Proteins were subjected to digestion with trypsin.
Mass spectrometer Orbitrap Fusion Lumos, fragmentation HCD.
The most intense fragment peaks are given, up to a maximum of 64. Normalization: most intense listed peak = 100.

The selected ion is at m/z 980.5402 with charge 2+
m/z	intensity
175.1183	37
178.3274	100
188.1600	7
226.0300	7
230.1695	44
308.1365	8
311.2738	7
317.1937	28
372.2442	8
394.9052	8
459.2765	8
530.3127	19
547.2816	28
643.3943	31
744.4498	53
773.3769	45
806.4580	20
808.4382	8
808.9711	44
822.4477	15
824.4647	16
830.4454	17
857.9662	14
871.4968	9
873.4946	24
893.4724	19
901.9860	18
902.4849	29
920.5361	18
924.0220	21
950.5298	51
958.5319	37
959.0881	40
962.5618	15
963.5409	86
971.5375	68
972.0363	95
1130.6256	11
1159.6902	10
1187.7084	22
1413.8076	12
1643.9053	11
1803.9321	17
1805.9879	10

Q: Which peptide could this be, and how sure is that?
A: [Acetyl]-ATEEK[TMT6plex]K[TMT6plex]PETEAAR
Certainty: 0.99

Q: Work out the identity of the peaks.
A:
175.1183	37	y1+
178.3274	100	none
188.1600	7	none
226.0300	7	none
230.1695	44	tag ion
308.1365	8	none
311.2738	7	none
317.1937	28	y3+
372.2442	8	none
394.9052	8	none
459.2765	8	none
530.3127	19	none
547.2816	28	y5+
643.3943	31	none
744.4498	53	y9++
773.3769	45	y7+
806.4580	20	none
808.4382	8	none
808.9711	44	y10++
822.4477	15	b10++
824.4647	16	none
830.4454	17	b5+
857.9662	14	b11++
871.4968	9	none
873.4946	24	y11++
893.4724	19	b12++
901.9860	18	none
902.4849	29	none
920.5361	18	none
924.0220	21	y12++
950.5298	51	none
958.5319	37	none
959.0881	40	none
962.5618	15	none
963.5409	86	none
971.5375	68	precursor-H2O++
972.0363	95	precursor-NH3++
1130.6256	11	y8+
1159.6902	10	none
1187.7084	22	b6+
1413.8076	12	b8+
1643.9053	11	b10+
1803.9321	17	none
1805.9879	10	none

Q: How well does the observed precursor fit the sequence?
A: The calculated m/z is 980.5412, so the error is -1.0 ppm.

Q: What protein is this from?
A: WD repeat-containing protein 5 (WDR5, P61964), residues 2 to 14.